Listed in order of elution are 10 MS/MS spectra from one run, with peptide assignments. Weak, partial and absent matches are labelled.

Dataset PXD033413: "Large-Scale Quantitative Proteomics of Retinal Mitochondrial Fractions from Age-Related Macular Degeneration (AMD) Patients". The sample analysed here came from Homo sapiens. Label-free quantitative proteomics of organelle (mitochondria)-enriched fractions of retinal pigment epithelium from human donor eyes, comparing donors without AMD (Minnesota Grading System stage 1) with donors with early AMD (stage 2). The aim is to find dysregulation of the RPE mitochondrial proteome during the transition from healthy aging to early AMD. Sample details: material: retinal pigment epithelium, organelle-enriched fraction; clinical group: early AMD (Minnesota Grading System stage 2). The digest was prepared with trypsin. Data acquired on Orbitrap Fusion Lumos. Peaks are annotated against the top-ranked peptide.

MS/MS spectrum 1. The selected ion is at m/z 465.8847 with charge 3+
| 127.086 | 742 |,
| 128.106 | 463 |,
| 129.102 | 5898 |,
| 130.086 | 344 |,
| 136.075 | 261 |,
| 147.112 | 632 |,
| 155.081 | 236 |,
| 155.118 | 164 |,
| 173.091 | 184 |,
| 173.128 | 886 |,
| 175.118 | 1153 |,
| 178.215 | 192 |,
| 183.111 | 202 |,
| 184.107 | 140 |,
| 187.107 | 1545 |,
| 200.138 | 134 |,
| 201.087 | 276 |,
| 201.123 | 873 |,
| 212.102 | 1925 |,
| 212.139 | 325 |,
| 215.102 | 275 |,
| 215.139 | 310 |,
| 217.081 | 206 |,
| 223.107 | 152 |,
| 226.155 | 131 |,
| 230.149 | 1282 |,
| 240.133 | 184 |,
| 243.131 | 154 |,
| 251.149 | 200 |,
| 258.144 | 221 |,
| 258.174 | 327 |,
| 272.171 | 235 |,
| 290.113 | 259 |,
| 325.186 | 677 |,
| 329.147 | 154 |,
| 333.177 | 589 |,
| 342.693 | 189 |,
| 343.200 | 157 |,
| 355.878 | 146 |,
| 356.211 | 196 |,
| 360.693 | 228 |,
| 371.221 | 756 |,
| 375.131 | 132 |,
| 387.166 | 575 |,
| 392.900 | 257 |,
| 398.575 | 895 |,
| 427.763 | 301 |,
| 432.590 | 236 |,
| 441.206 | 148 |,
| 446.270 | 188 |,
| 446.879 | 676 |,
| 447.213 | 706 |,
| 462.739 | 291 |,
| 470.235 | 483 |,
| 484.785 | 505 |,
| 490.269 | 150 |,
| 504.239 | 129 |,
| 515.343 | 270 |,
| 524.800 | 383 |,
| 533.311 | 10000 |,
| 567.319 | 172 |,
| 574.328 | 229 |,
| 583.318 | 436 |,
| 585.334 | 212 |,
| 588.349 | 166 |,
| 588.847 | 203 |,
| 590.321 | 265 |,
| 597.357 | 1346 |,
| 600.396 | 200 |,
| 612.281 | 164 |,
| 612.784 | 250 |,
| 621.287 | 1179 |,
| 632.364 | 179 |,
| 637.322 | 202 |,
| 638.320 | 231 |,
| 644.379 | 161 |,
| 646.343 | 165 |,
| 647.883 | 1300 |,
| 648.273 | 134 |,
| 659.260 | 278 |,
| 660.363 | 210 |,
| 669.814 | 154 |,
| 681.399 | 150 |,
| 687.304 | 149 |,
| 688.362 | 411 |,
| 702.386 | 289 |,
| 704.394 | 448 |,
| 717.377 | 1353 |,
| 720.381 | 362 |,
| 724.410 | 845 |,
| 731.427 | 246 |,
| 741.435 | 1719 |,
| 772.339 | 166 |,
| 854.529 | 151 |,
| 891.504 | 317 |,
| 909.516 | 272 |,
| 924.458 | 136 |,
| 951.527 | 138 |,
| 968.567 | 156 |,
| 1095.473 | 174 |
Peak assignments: 127.086 (a2); 129.102 (y1-H2O); 130.086 (y1-NH3); 136.075 (imm(Y)); 147.112 (y1); 155.081 (b2); 258.144 (y2-H2O); 333.177 (y3); 360.693 (y6^2); 446.879 (y12^3); 447.213 (y12^3 M+1); 462.739 (y8^2); 470.235 (y4); 583.318 (y5); 612.281 (y11-H2O^2); 612.784 (y11-NH3^2); 621.287 (y11^2); 669.814 (y12^2); 720.381 (y6); 924.458 (y8)
Best hit: GPN[-17.0265]GYGFHLHGEK (0.40) or something unlisted (0.60)
Measured neutral mass: 1394.632 Da

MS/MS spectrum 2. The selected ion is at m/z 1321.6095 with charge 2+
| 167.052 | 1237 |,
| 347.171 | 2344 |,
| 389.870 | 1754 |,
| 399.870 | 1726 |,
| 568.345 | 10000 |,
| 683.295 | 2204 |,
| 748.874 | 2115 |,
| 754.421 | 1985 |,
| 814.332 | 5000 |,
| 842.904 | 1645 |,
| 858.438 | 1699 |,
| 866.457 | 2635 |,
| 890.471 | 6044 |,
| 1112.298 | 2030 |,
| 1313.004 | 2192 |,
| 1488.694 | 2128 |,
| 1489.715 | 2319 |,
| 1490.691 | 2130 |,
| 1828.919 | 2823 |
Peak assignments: 683.295 (b6); 814.332 (b7); 1488.694 (y13)
Best hit: HC[+57.0215]QSVAMPIEPGDIGYVDTTHWK at M+1 (0.60) or something unlisted (0.40)
Measured neutral mass: 2641.204 Da (M+1 peak)

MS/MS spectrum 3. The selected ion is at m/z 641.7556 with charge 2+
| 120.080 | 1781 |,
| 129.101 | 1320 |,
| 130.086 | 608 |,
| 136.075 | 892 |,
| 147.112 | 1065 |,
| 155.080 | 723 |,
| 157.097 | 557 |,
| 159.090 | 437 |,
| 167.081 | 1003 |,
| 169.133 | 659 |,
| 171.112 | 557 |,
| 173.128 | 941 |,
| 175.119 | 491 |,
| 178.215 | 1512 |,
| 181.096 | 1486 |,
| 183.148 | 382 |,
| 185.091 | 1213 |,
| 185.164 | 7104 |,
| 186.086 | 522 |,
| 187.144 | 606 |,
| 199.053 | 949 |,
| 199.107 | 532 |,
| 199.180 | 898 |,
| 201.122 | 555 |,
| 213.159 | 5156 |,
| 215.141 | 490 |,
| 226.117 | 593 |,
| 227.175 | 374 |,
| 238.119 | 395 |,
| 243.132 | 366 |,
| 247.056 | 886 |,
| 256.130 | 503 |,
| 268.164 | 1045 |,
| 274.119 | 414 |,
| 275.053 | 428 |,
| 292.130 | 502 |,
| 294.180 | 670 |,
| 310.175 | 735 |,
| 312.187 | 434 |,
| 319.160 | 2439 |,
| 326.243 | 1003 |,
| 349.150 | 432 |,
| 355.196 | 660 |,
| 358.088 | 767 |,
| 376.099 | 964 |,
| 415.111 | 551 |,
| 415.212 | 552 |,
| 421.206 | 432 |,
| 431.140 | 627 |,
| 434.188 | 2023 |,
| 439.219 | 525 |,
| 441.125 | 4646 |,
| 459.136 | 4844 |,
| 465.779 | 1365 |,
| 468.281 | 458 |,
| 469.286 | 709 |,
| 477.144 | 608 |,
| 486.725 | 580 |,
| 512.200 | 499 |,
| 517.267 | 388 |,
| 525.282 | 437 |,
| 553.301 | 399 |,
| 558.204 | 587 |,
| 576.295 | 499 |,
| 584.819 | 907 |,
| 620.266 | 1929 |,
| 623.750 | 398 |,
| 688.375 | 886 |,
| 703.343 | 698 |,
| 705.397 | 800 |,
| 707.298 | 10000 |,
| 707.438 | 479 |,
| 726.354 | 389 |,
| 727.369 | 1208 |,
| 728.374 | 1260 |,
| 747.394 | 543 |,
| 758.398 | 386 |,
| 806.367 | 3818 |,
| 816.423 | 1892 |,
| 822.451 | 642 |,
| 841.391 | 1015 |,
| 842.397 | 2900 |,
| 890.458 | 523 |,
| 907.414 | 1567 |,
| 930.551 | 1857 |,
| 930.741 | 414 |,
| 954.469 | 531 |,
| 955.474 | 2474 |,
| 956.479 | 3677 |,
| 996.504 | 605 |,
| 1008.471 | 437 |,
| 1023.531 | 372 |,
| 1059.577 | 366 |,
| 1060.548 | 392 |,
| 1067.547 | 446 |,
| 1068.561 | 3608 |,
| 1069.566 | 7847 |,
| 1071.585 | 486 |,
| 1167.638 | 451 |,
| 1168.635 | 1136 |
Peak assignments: 129.101 (y1-H2O); 130.086 (y1-NH3); 147.112 (y1); 159.090 (imm(W)); 247.056 (a2); 275.053 (b2); 319.160 (y3); 358.088 (b3-H2O); 376.099 (b3); 434.188 (y4); 459.136 (b4-H2O); 477.144 (b4); 558.204 (b5-H2O); 620.266 (y5); 707.298 (y6); 806.367 (y7); 907.414 (y8)
Best hit: C[+39.9949]MTTVSWDGDK (0.75) or something unlisted (0.25)
Measured neutral mass: 1281.497 Da

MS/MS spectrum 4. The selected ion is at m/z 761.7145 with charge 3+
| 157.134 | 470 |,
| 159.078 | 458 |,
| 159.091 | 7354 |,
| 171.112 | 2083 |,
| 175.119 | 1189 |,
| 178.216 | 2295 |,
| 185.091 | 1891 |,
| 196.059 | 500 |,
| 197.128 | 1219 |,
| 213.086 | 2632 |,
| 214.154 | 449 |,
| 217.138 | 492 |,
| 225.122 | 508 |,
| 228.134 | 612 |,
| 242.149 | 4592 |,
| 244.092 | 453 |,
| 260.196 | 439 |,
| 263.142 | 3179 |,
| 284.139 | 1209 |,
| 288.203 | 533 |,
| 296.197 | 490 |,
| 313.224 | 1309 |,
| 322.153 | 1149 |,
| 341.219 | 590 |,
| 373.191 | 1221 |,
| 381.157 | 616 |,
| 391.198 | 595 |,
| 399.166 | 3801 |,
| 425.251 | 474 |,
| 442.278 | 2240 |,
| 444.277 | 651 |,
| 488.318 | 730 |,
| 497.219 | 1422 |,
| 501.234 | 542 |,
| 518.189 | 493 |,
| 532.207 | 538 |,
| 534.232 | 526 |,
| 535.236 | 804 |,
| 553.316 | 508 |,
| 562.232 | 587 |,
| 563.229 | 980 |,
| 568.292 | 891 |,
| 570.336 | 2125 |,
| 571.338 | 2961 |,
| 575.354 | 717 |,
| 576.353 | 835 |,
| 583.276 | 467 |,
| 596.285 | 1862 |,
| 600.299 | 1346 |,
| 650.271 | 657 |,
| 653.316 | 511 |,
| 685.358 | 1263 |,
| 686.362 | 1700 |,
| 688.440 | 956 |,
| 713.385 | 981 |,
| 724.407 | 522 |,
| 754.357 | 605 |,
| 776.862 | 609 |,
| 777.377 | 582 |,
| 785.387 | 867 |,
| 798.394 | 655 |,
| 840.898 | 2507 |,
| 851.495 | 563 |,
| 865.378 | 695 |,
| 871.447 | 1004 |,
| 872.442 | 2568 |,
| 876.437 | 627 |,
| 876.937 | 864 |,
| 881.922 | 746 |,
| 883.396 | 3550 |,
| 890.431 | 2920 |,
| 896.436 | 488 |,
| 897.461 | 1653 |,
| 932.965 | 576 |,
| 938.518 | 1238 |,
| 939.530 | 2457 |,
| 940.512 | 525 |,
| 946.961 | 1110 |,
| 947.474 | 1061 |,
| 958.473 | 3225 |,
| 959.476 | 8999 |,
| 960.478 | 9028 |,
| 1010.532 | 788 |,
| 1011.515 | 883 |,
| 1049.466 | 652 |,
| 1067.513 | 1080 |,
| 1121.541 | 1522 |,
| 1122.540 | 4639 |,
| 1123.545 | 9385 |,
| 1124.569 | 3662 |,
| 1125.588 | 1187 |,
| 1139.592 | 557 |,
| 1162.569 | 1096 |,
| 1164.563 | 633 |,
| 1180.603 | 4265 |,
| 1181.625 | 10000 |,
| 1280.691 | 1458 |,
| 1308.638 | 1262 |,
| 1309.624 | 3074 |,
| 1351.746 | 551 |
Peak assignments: 217.138 (a2); 263.142 (y2); 373.191 (y3-H2O); 391.198 (y3); 497.219 (b4); 568.292 (a5); 596.285 (b5); 653.316 (b6); 754.357 (b7); 776.862 (b14^2); 840.898 (b15^2); 865.378 (b8-H2O); 881.922 (b16-NH3^2); 883.396 (b8); 890.431 (b16^2); 946.961 (b17^2); 958.473 (y8-NH3); 1011.515 (y18-NH3^2); 1049.466 (b10-H2O); 1162.569 (b11-H2O); 1308.638 (b12)
Best hit: LMDHVGTEPSIKEDQVIQLM (0.99)
Chemical formula: C98H163N25O33S2 | Share of listed intensity explained: 18% | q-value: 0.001 | Protein match: Dolichyl-diphosphooligosaccharide--protein glycosyltransferase subunit 2 (RPN2, P04844) | Species: Homo sapiens | Measured neutral mass: 2282.122 Da | Peptide ends: one end was not made by the enzyme | Order not fixed by the main ion series: L1-H4, P9-K12, E13-D14, L19-M20

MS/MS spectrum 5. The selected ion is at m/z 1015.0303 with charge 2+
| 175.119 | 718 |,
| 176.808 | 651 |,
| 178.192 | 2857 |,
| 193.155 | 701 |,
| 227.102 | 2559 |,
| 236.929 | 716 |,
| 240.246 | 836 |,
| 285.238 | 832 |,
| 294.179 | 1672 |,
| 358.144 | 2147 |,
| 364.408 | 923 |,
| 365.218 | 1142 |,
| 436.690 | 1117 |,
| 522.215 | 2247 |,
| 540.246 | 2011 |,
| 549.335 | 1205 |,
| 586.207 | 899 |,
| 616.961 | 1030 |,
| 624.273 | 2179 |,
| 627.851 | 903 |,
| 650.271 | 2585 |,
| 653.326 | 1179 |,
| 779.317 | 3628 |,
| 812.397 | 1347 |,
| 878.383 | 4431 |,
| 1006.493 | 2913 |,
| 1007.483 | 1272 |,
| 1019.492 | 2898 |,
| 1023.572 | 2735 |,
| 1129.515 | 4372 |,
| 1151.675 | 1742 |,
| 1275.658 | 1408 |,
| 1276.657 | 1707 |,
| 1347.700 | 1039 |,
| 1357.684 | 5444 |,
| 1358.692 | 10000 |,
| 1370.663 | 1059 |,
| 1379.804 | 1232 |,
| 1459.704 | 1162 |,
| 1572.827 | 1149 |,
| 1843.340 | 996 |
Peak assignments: 294.179 (y2); 365.218 (y3); 522.215 (b4); 549.335 (y5); 650.271 (b5); 779.317 (b6); 878.383 (b7); 1006.493 (b8); 1023.572 (y9); 1151.675 (y10); 1379.804 (y12)
Best hit: C[+57.0215]LQ[-17.0265]HQEVKPYTLALAFK (0.65) or C[+57.0215]LQHQ[-17.0265]EVKPYTLALAFK (0.05) or something unlisted (0.30)
Too few site-determining ions to place the modification firmly.
Measured neutral mass: 2028.046 Da

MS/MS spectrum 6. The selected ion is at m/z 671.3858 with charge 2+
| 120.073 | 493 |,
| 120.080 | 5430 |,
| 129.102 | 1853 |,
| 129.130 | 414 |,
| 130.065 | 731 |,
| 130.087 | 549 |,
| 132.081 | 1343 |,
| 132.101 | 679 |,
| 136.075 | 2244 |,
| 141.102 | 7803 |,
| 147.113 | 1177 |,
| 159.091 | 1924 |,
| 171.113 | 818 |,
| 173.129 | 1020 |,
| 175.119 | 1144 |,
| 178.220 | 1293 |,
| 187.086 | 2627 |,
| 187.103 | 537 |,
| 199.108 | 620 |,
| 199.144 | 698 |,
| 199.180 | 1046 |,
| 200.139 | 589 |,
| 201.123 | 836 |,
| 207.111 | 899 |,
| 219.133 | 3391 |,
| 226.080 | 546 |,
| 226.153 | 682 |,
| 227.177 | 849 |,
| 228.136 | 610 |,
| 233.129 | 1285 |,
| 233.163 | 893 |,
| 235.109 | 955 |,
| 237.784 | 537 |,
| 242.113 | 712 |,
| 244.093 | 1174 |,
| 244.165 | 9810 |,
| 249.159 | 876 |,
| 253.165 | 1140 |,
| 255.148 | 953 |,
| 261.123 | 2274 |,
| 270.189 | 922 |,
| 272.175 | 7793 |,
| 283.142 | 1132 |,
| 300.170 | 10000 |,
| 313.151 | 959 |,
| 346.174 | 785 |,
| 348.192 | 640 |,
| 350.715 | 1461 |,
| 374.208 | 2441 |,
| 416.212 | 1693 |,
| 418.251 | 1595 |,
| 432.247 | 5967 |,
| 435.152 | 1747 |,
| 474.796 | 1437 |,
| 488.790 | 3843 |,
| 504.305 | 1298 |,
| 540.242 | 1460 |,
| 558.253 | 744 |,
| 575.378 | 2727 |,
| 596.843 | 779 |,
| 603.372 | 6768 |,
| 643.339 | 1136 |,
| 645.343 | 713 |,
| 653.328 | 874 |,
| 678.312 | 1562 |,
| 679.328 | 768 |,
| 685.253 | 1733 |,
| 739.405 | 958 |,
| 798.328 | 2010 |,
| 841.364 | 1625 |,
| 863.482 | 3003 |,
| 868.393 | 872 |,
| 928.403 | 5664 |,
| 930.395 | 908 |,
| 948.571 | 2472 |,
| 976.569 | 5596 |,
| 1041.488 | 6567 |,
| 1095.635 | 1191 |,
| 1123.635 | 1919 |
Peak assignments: 120.080 (imm(F)); 132.101 (y1); 136.075 (imm(Y)); 201.123 (y2-H2O); 219.133 (y2); 253.165 (b2-NH3); 270.189 (b2); 348.192 (y3-H2O); 350.715 (b6^2); 374.208 (PYL internal); 432.247 (b7^2); 488.790 (b8^2); 504.305 (b4); 575.378 (a5); 596.843 (b10-H2O^2); 603.372 (b5); 739.405 (y6); 863.482 (b7); 948.571 (a8); 976.569 (b8); 1123.635 (b9)
Best hit: LRPHVPYLFSL (0.99)
Chemical formula: C66H100N16O14 | Share of listed intensity explained: 34% | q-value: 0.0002 | Protein match: Monocarboxylate transporter 3 (SLC16A8, O95907) | Species: Homo sapiens | Measured neutral mass: 1340.757 Da | Peptide ends: one end was not made by the enzyme | Order not fixed by the main ion series: L1-R2, P3-H4

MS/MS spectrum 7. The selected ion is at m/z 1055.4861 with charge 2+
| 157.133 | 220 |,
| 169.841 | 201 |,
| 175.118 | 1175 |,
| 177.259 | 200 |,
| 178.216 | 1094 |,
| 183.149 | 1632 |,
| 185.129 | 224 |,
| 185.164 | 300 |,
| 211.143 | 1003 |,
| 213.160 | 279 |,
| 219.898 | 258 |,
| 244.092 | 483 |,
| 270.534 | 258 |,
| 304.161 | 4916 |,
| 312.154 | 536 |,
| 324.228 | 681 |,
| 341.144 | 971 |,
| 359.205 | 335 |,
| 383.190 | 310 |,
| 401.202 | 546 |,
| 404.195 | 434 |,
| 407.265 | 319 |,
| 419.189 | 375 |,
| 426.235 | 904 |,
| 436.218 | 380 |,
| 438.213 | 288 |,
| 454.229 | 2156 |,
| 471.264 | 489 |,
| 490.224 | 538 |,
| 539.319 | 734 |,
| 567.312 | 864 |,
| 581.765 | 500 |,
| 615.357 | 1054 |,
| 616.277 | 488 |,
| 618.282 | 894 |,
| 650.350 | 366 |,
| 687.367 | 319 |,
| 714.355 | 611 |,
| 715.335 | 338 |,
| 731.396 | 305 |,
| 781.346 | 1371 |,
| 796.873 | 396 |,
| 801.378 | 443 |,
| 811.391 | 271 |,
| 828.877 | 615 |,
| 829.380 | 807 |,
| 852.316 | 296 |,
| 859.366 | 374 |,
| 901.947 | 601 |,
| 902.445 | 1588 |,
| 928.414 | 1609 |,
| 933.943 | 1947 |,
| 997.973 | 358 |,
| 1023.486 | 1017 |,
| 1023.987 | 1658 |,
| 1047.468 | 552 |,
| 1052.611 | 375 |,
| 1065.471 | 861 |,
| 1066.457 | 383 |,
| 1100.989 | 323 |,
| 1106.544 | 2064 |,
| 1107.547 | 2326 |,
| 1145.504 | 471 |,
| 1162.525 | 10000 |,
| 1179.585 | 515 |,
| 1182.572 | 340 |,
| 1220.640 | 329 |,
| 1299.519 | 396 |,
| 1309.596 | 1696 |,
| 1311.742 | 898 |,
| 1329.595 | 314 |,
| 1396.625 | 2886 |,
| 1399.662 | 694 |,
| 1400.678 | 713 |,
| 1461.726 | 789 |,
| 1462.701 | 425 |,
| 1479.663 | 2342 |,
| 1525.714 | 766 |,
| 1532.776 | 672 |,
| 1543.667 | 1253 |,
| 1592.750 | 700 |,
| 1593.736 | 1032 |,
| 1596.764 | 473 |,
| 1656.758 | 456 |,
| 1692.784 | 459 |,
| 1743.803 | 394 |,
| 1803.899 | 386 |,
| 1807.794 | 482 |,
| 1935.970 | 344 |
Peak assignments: 175.118 (y1); 183.149 (PI-CO internal); 211.143 (PI internal); 244.092 (b3); 304.161 (y2); 324.228 (PII internal); 341.144 (b4); 419.189 (y3); 426.235 (a5); 436.218 (b5-H2O); 454.229 (b5); 471.264 (PIIM[+15.9949] internal); 490.224 (y4); 539.319 (a6); 567.312 (b6); 581.765 (y9^2); 618.282 (y5); 650.350 (b7-CH4SO); 714.355 (b7); 781.346 (y6); 796.873 (y13-CH4SO^2); 801.378 (b8); 828.877 (y13^2); 829.380 (y13^2 M+1); 901.947 (y15-CH4SO^2); 928.414 (y7); 933.943 (y15^2); 997.973 (y17^2); 1023.486 (p-CH4SO^2); 1023.987 (p-CH4SO^2 M+1); 1047.468 (y8-H2O); 1065.471 (y8); 1145.504 (y9-NH3); 1162.525 (y9); 1309.596 (y10); 1396.625 (y11); 1479.663 (y12-CH4SO); 1543.667 (y12); 1592.750 (y13-CH4SO); 1656.758 (y13)
Best hit: N[+0.9840]GAPIIM[+15.9949]SFPHFYQADER (0.99)
Chemical formula: C95H136N24O29S | Share of listed intensity explained: 66% | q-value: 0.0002 | Protein match: Lysosome membrane protein 2 (SCARB2, Q14108) | Species: Homo sapiens | Measured neutral mass: 2108.958 Da | Order not fixed by the main ion series: G2-A3

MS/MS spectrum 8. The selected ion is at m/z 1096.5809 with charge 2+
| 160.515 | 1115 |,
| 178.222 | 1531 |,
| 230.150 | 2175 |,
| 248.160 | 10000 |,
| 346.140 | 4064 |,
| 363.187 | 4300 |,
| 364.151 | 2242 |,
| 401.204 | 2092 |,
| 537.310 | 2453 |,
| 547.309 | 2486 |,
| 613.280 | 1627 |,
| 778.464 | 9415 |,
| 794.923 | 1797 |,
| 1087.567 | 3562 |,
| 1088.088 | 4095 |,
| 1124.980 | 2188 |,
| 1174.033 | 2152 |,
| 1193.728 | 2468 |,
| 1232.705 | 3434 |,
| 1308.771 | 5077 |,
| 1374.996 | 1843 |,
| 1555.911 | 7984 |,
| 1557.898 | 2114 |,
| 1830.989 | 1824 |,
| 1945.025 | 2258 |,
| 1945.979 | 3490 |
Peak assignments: 230.150 (y2-H2O); 248.160 (y2); 346.140 (b3-H2O); 363.187 (y3); 364.151 (b3); 401.204 (ALDT internal); 547.309 (y5); 778.464 (y14^2); 1087.567 (p-H2O^2); 1232.705 (y11); 1555.911 (y14); 1945.025 (b18)
Best hit: ESFASDPILYRPVAVALDTK (0.90)
Chemical formula: C100H158N24O31 | Share of listed intensity explained: 62% | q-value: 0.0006 | Protein match: Pyruvate kinase PKM (PKM, P14618) | Species: Homo sapiens | Measured neutral mass: 2191.147 Da | Peptide ends: one end was not made by the enzyme | Order not fixed by the main ion series: E1-F3, A4-D6, P7-L9, Y10-V15, A16-L17, T19-K20

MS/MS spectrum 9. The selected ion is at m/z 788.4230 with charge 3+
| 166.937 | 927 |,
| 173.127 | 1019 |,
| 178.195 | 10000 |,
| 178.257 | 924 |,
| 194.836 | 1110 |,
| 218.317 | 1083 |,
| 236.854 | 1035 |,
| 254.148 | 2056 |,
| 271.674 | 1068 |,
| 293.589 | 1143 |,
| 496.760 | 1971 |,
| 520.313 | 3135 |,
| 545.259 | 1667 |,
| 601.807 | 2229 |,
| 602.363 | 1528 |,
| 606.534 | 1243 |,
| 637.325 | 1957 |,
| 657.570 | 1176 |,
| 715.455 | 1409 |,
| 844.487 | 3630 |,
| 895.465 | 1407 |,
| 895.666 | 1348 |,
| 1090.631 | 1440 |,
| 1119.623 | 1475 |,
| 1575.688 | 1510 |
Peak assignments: 545.259 (b10^2); 601.807 (b11^2); 602.363 (y5); 637.325 (b12^2); 715.455 (y6); 844.487 (y7); 1090.631 (y9)
Best hit: C[+57.0215]Q[-17.0265]VSHGRPLALAFVELTVVQR (0.35) or something unlisted (0.65)
Measured neutral mass: 2362.247 Da

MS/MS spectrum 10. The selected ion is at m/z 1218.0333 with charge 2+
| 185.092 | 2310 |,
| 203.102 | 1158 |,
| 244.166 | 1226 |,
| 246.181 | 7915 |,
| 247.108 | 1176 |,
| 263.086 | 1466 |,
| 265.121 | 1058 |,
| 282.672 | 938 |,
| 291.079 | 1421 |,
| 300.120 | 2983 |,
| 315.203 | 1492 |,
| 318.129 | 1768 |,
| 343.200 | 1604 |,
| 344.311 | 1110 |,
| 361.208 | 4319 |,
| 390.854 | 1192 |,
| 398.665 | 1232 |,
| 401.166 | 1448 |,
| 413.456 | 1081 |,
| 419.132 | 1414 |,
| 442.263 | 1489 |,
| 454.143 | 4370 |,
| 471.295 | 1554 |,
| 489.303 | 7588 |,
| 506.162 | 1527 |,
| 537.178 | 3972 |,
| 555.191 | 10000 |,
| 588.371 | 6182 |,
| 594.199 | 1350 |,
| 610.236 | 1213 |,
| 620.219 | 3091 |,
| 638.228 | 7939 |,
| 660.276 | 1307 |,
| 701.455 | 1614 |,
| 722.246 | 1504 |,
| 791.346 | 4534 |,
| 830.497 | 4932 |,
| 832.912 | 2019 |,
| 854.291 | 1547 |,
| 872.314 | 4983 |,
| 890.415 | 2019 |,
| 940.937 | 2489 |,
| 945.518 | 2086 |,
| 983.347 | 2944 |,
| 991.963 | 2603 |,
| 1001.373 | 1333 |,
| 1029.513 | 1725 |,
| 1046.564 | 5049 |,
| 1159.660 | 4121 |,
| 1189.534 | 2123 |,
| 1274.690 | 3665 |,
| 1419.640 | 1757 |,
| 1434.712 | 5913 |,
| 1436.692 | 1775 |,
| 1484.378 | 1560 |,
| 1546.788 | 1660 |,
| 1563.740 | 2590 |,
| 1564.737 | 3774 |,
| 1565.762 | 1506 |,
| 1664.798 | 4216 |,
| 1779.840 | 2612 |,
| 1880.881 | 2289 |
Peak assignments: 185.092 (TT-H2O internal); 203.102 (TT internal); 246.181 (y2); 263.086 (a2); 291.079 (b2); 300.120 (TTD-H2O internal); 318.129 (TTD internal); 343.200 (y3-H2O); 361.208 (y3); 442.263 (VKDV internal); 454.143 (b3); 471.295 (y4-H2O); 489.303 (y4); 537.178 (b4-H2O); 555.191 (b4); 588.371 (y5); 638.228 (b5-H2O); 701.455 (y6); 830.497 (y7); 832.912 (y14^2); 854.291 (b7-H2O); 872.314 (b7); 890.415 (y15^2); 940.937 (y16^2); 945.518 (y8); 983.347 (b8-H2O); 1046.564 (y9); 1159.660 (y10); 1274.690 (y11); 1434.712 (y12); 1563.740 (y13); 1564.737 (y13 M+1); 1664.798 (y14); 1779.840 (y15); 1880.881 (y16)
Best hit: C[+39.9949]FYTTDTEC[+57.0215]DLTDEIVKDVK (0.75) or something unlisted (0.25)
Measured neutral mass: 2434.052 Da